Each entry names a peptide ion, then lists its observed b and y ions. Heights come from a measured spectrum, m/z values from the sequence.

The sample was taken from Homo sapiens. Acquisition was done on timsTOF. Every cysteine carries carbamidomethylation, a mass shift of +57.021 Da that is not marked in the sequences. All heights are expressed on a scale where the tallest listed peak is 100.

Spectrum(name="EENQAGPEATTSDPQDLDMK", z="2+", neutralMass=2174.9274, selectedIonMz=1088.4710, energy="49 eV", mass_to_charge=[278.153, 373.135, 393.180, 501.194, 506.264, 572.231, 621.291, 629.253, 846.403, 855.348, 926.385, 961.430, 1027.433, 1048.462, 1149.509, 1215.512, 1250.557, 1321.594], y=[33, 33, 60, 49, 100, 58, 32, 21, 40, 13, 19, 46, 36, 42, 23, 13, 46, 91], assignment=["y2", "b3", "y3", "b4", "y4", "b5", "y5", "b6", "y7", "b8", "b9", "y8", "b10", "y9", "y10", "b12", "y11", "y12"])

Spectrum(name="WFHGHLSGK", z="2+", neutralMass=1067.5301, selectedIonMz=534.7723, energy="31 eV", mass_to_charge=[291.166, 404.250, 471.214, 541.309, 598.331, 665.294, 735.390, 865.410, 882.458, 922.432], y=[42, 39, 59, 31, 51, 14, 100, 30, 42, 43], assignment=["y3", "y4", "b3", "y5", "y6", "b5", "y7", "b7", "y8", "b8"])

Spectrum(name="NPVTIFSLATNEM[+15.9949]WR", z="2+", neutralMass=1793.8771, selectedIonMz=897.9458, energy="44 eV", mass_to_charge=[311.171, 412.219, 525.303, 637.276, 672.372, 751.319, 759.404, 852.367, 923.404, 943.525, 1036.488, 1123.520, 1270.589, 1383.673, 1484.720], y=[61, 62, 50, 22, 35, 100, 37, 43, 45, 27, 11, 43, 50, 18, 58], assignment=["b3", "b4", "b5", "y4", "b6", "y5", "b7", "y6", "y7", "b9", "y8", "y9", "y10", "y11", "y12"])

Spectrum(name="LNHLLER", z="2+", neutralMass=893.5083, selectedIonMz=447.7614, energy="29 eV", mass_to_charge=[228.134, 304.162, 478.277, 530.330, 667.389, 781.432], y=[50, 85, 100, 64, 41, 36], assignment=["b2", "y2", "b4", "y4", "y5", "y6"])

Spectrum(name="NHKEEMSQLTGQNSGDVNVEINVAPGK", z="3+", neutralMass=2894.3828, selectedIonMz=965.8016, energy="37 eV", mass_to_charge=[252.109, 301.187, 372.224, 492.714, 585.336, 599.780, 692.320, 698.420, 749.341, 827.462, 856.362, 878.881, 926.531, 984.420, 1040.573, 1097.504, 1099.493, 1139.642, 1262.590, 1298.109, 1398.722], y=[64, 40, 63, 25, 50, 85, 87, 29, 23, 23, 30, 100, 38, 27, 56, 41, 29, 47, 72, 68, 31], assignment=["b2", "y3", "y4", "b8 2+", "y6", "b10 2+", "b12 2+", "y7", "b13 2+", "y8", "b7", "b16 2+", "y9", "b8", "y10", "b9", "b20 2+", "y11", "b23 2+", "b24 2+", "y14"])

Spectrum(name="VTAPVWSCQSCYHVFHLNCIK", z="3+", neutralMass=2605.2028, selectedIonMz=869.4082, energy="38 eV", mass_to_charge=[369.213, 534.270, 584.308, 654.361, 665.840, 931.482, 933.416, 976.932, 1069.972, 1116.514, 1119.506, 1168.032], y=[90, 49, 71, 39, 80, 58, 66, 62, 100, 54, 67, 56], assignment=["b4", "y4", "y9 2+", "b6", "y10 2+", "y7", "y14 2+", "y15 2+", "y16 2+", "b10", "y17 2+", "y18 2+"])

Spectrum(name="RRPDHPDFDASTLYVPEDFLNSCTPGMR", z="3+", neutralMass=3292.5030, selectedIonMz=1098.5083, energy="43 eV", mass_to_charge=[437.718, 525.289, 568.765, 662.348, 808.344, 836.397, 885.932, 922.387, 1000.466, 1136.523, 1182.539, 1523.662], y=[54, 64, 79, 14, 55, 49, 100, 11, 7, 7, 38, 54], assignment=["b7 2+", "b4", "b9 2+", "b5", "y7", "b14 2+", "b15 2+", "y8", "y17 2+", "b9", "y10", "y13"])

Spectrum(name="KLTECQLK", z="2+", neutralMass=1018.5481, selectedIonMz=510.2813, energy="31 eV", mass_to_charge=[242.186, 260.197, 388.255, 472.277, 548.286, 632.307, 677.329, 760.366, 778.376, 873.450, 891.460], y=[15, 19, 21, 10, 24, 15, 34, 14, 100, 26, 32], assignment=["b2", "y2", "y3", "b4", "y4", "b5", "y5", "b6", "y6", "b7", "y7"])

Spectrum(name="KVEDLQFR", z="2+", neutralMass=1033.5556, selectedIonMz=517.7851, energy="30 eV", mass_to_charge=[322.187, 357.213, 450.246, 472.240, 563.330, 678.357, 807.400, 906.468], y=[36, 26, 29, 19, 66, 74, 100, 47], assignment=["y2", "b3", "y3", "b4", "y4", "y5", "y6", "y7"])

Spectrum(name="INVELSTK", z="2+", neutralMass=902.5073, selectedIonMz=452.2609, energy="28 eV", mass_to_charge=[248.160, 335.193, 448.277, 456.245, 577.319, 676.388, 790.430], y=[28, 37, 41, 22, 73, 100, 80], assignment=["y2", "y3", "y4", "b4", "y5", "y6", "y7"])

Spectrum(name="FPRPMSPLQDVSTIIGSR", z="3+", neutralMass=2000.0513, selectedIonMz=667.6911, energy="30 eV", mass_to_charge=[432.257, 527.779, 538.291, 545.341, 585.292, 634.826, 646.388, 678.342, 716.355, 733.420, 832.489, 926.492, 927.499, 947.516, 1075.574], y=[34, 51, 100, 59, 26, 30, 58, 48, 29, 67, 38, 28, 27, 33, 20], assignment=["y4", "b9 2+", "y10 2+", "y5", "b10 2+", "b11 2+", "y6", "b12 2+", "b6", "y7", "y8", "b8", "y17 2+", "y9", "y10"])

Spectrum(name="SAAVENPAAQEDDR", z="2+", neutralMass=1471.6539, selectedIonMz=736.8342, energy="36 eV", mass_to_charge=[230.114, 329.182, 405.173, 458.225, 534.215, 572.267, 662.274, 669.320, 733.311, 740.357, 804.348, 901.401, 1015.444, 1144.487, 1183.523], y=[79, 55, 68, 77, 100, 80, 66, 43, 48, 81, 84, 27, 44, 11, 48], assignment=["b3", "b4", "y3", "b5", "y4", "b6", "y5", "b7", "y6", "b8", "y7", "y8", "y9", "y10", "b12"])

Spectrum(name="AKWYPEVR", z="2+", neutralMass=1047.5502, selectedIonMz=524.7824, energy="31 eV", mass_to_charge=[274.187, 386.219, 403.230, 500.283, 549.282, 646.335, 663.346, 849.425], y=[50, 36, 24, 71, 29, 37, 56, 100], assignment=["y2", "b3", "y3", "y4", "b4", "b5", "y5", "y6"])